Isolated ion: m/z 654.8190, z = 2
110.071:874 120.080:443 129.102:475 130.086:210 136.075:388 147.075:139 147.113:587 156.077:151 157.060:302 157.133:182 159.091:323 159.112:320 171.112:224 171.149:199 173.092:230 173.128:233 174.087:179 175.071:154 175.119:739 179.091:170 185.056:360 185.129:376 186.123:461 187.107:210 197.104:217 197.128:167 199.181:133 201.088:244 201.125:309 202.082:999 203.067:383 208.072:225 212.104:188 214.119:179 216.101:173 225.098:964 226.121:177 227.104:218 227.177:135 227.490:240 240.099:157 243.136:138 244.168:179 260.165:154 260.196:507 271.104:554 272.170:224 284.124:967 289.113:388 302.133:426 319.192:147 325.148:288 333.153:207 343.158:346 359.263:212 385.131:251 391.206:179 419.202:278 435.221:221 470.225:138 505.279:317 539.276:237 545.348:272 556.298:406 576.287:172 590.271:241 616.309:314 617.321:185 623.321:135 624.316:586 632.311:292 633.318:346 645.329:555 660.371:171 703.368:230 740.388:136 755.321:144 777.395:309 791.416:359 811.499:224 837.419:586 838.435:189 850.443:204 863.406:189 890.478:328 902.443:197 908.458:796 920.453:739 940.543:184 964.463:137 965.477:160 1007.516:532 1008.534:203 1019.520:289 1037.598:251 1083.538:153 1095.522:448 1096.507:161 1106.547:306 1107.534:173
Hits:
1. SNSVEMDWVLK isolated at M+1 (90%)
Chemical formula: C57H90N14O19S
Calculated mass: 1306.6227 Da
Cleavages seen: 9 of 10
Neutral mass: 1307.623 Da (M+1 peak)
Order taken from the database: S1-N2
Labelled peaks: {"b2": 202.082, "y7": 920.453, "y1": 147.113, "b3-H2O": 271.104, "y2": 260.196, "y1-H2O": 129.102, "b3": 289.113, "b2-NH3": 185.056, "y6": 791.416, "immonium W": 159.091, "y9": 1106.547, "y8": 1019.520, "y4": 545.348, "y3": 359.263, "y1-NH3": 130.086, "y7-H2O": 902.443, "a2": 174.087, "y5": 660.371}

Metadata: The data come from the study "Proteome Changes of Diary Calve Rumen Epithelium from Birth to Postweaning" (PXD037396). Species sampled: Bos taurus. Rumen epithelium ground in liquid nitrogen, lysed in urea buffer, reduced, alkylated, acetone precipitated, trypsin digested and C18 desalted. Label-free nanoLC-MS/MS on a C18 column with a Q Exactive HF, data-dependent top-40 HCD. The enzyme used for digestion was trypsin. MS/MS on Q Exactive HF, fragmentation by HCD.